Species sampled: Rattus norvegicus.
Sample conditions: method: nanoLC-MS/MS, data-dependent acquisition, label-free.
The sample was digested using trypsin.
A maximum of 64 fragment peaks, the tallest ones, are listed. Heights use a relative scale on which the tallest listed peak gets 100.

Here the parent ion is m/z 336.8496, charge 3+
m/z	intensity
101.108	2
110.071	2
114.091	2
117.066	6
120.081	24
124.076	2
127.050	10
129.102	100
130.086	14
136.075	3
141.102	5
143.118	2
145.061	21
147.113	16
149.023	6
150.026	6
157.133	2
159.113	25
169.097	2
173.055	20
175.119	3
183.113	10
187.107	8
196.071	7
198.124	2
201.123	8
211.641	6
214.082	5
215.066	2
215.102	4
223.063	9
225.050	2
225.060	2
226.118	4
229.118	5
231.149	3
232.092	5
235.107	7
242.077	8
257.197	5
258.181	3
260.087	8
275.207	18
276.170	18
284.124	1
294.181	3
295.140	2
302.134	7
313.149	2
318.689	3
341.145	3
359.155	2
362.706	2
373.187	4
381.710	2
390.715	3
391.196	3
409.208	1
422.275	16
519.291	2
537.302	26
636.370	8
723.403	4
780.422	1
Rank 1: LDGSVDFKK (0.99)
Modified residues: none
Molecular formula: C45H73N11O15
Monoisotopic mass: 1007.5288 Da
Cleavages seen: 7 of 8
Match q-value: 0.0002
Protein match: Fibrinogen gamma chain (Fgg, P02680)
Organism: Rattus norvegicus
Stretches of unproven order: L1-D2
Annotated peaks: 101.108 = Imm-K; 120.081 = Imm-F; 129.102 = y1-18; 130.086 = y1-17; 147.113 = y1; 201.123 = a2; 211.641 = y3^2+; 229.118 = b2; 242.077 = internal DGS-18; 257.197 = y2-18; 258.181 = y2-17; 260.087 = internal DGS; 275.207 = y2; 284.124 = internal SVD-18; 302.134 = internal SVD; 318.689 = y5^2+; 359.155 = internal DGSV; 381.710 = y7-18^2+; 390.715 = y7^2+; 391.196 = internal DFK; 422.275 = y3; 519.291 = y4-18; 537.302 = y4; 636.370 = y5; 723.403 = y6; 780.422 = y7